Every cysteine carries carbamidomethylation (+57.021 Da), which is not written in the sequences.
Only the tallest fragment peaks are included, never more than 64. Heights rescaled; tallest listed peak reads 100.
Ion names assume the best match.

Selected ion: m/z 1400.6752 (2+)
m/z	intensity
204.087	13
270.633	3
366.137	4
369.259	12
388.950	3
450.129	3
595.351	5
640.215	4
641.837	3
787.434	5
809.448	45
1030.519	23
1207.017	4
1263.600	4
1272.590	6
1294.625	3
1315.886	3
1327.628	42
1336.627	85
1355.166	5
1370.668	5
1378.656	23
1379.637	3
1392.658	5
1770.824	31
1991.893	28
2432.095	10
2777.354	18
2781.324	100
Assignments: 787.434 (y6), 1030.519 (y8), 1991.893 (y16), 2432.095 (y20), 369.259 (b3), 595.351 (b5), 809.448 (b7), 1770.824 (b15), 1207.017 (b20^2), 1327.628 (b22^2)
Possible peptides: {"LVRPEVDVMCTAFHDNEETFLKK and a sodium ion in place of a proton (+21.982 Da), position not fixed by the fragments": "40%"}
Measured neutral mass: 2799.336 Da

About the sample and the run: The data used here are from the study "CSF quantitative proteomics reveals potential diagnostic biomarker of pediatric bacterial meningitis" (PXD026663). The material is from Homo sapiens. Label-free proteomics of cerebrospinal fluid from children with bacterial meningitis, viral meningitis and non-infected hospital controls. The aim is to find proteins that distinguish bacterial meningitis from the other groups as diagnostic biomarkers. The sample: material: cerebrospinal fluid. The peptides result from digestion with trypsin. Data were collected on Q Exactive. Fragments with a clear isotope pattern were recalculated as singly charged ions.